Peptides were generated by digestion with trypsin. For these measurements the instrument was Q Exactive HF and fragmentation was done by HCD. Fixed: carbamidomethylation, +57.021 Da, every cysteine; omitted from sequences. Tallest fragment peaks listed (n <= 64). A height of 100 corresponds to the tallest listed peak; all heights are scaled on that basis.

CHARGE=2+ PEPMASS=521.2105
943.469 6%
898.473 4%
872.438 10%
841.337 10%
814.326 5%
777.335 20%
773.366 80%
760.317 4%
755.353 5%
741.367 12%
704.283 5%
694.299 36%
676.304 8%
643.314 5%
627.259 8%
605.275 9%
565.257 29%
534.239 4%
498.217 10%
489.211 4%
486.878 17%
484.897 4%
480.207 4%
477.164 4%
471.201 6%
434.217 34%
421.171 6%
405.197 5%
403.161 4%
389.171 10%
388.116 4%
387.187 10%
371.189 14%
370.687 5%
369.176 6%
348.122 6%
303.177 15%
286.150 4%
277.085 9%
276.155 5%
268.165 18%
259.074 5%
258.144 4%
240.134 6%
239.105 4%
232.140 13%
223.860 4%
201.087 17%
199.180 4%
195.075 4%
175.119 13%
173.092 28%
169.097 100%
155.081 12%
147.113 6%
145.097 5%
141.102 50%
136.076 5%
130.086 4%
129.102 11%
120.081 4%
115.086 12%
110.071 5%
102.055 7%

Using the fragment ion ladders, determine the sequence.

Charge 2+ and m/z 521.2105 put the neutral mass of the precursor at 1040.406 Da.

In the y series, reading runs from the C-terminus and begins at water plus a proton (19.018):
y1 175.119: +156.101 = R
y2 232.140: +57.021 = G
y3 303.177: +71.037 = A
y4 434.217: +131.040 = M
y5 565.257: +131.040 = M
y6 694.299: +129.042 = E
y7 841.337: +147.038 = M(+15.99)
MH+ exceeds the last y ion by 200.08, corresponding to a gap (could be A + E, in either order)

The b ions, taken from the N-terminus, build up from a proton (1.007):
b2 201.087: +200.080 = a gap (could be A + E, in either order)
b3 348.122: +147.035 = M(+15.99)
b4 477.164: +129.042 = E

Putting the steps together: <gap 200.080>M[Oxidation]EMMAGR. This is not a full sequence.

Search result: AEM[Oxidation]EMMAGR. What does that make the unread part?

The gap of 200.080 is AE, calculated 200.080.
The whole peptide comes to 1040.409 Da, against 1040.406 measured.

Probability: 99%
Marked peaks: 102.055 [Imm-E]; 173.092 [a2]; 175.119 [y1]; 201.087 [b2]; 232.140 [y2]; 286.150 [y3-NH3]; 303.177 [y3]; 348.122 [b3]; 389.171 [y7-CH4SO++]; 421.171 [y7++]; 434.217 [y4]; 477.164 [b4]; 489.211 [parent-CH4SO++]; 565.257 [y5]; 694.299 [y6]; 777.335 [y7-CH4SO]; 841.337 [y7]